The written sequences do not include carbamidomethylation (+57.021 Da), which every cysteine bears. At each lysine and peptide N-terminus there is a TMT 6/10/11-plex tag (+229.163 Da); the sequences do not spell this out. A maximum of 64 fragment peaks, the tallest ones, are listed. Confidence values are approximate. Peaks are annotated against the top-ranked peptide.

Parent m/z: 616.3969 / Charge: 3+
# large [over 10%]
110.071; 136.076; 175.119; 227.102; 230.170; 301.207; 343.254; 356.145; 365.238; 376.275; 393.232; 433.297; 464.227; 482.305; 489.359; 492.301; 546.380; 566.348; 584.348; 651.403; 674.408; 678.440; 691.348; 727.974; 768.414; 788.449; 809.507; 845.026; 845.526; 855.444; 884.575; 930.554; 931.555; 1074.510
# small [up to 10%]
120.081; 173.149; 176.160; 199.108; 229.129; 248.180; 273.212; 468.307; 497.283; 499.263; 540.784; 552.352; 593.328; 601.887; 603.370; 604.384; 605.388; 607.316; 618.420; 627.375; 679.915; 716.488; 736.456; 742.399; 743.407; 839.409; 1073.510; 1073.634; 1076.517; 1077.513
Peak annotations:
* 230.170 = cleaved tag
* 482.305 = b5(2+)
* 393.232 = b1
* 376.275 = y1
* 727.974 = y11(2+)
* 884.575 = y7
* 566.348 = b7(2+)
* 546.380 = y3
* 489.359 = y2
* 136.076 = immonium Y
* 678.440 = y10(2+)
* 651.403 = b9(2+)
* 492.301 = b2
* 365.238 = a1
* 716.488 = y5
* 679.915 = b10(2+)
* 736.456 = b11(2+)
Match: YVGGKPAVAGLK (0.99)
Modified residues: only the fixed ones; Mass error: +2.2 ppm; Backbone bonds with an ion: 7 of 11; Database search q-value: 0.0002; Protein match: Small ribosomal subunit protein uS8 (rpsH, A0A6P1ZCN8); Protein positions: 62-73; Protein's organism: Oceanidesulfovibrio marinus
Likely interfering peptide: YFVESMAR (2+), giving y1 175.119, y4 464.227, b4 768.414, y7 839.409, b5 855.444

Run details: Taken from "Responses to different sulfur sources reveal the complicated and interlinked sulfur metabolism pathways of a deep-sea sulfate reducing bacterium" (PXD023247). This sample is of Oceanidesulfovibrio marinus origin. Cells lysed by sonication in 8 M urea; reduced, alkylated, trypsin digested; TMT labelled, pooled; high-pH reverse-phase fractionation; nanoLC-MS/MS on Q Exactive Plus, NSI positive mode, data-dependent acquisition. Sample details: run type: fraction series; strain: CS1; material: cells. Cleaved with trypsin. Fragment spectra were generated by HCD and measured on Q Exactive Plus.